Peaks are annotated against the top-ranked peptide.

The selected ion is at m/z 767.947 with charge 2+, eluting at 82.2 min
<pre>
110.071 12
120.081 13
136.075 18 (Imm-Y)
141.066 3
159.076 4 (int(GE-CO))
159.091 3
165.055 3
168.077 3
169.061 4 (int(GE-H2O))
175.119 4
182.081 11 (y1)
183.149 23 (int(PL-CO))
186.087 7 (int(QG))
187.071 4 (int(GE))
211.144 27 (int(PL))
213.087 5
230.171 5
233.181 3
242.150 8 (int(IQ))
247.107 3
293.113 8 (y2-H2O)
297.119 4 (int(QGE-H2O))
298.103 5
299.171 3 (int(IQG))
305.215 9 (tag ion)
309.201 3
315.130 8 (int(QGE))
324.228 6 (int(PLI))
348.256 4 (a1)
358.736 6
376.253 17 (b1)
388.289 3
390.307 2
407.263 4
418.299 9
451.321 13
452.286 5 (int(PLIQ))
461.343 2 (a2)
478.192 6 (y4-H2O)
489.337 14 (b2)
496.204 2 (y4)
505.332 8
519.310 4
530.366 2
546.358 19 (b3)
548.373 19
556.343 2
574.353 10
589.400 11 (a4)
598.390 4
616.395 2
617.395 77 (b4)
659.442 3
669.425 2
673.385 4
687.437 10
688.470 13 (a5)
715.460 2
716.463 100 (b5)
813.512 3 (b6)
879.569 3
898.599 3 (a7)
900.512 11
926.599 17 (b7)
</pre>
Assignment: [TMTpro]-AIGAVPLIQGEY
Probability: 99%
PTMs: a TMTpro tag on the N-terminus
Formula: C65[13C]7H116N14[15N]2O20
Monoisotopic mass: 1533.8727 Da
Source protein: Cathepsin D (CTSD, P07339)
Residues: 314-325
Observed mass: 1533.879 Da

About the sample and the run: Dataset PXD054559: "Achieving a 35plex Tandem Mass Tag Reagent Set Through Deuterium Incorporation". Sample from Homo sapiens. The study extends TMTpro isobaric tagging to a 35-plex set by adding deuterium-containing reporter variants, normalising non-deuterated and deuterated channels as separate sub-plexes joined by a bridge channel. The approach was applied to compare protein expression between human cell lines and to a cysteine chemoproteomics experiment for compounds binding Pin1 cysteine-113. Conditions of this sample: material: cells. Enzyme: trypsin. The fragments were produced by HCD.